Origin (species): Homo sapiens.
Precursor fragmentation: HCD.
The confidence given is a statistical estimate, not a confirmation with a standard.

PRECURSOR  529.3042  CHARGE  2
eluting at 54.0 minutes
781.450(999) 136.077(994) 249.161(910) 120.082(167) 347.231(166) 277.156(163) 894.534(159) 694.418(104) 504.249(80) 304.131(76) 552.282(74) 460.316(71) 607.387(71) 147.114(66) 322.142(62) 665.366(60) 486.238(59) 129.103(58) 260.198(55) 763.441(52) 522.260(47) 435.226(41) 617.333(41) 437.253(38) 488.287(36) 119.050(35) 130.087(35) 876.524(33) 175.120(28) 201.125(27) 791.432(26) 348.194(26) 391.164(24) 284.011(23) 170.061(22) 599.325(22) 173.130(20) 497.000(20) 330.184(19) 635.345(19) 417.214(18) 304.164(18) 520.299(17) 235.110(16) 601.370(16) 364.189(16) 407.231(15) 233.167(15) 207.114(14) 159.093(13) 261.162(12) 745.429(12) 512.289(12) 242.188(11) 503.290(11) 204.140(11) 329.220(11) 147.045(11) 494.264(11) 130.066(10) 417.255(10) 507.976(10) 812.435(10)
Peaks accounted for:
| m/z | ion |
|---|---|
| 147.114 | y(1)+ +K |
| 260.198 | y(2)+ +L |
| 347.231 | y(3)+ +S |
| 460.316 | y(4)+ +L |
| 607.387 | y(5)+ +F |
| 694.418 | y(6)+ +S |
| 781.450 | y(7)+ +S |
| 894.534 | y(8)+ +L |
| 277.156 | b(2)+ +YL |
| 364.189 | b(3)+ +S |
| 129.103 | y(1)-H2O+ |
| 130.087 | y(1)-NH3+ |
| 242.188 | y(2)-H2O+ |
| 329.220 | y(3)-H2O+ |
| 763.441 | y(7)-H2O+ |
| 876.524 | y(8)-H2O+ |
| 249.161 | a(2)+ |
| 520.299 | prec-H2O++ |
| 173.130 | internal-LS-CO |
| 201.125 | internal-LS |
| 207.114 | internal-SF-CO |
| 233.167 | internal-FL-CO |
| 235.110 | internal-SF |
| 261.162 | internal-FL |
| 304.131 | internal-SSF-H2O |
| 322.142 | internal-SSF |
| 330.184 | internal-SFL-H2O |
| 348.194 | internal-SFL |
| 435.226 | internal-LSSF |
| 120.082 | F immonium |
| 136.077 | Y immonium |
Possible peptides:
1. YLSSFLSLK (0.99)
Chemical formula: C51H80N10O14
Calculated mass: 1056.5855 Da
Error: +7.8 ppm
Intensity explained: 84%
Protein: Probable methyltransferase-like protein 25 (METTL25, Q8N6Q8)
Residues: 187-195
Protein's organism: Homo sapiens
Order not fixed by the main ion series: none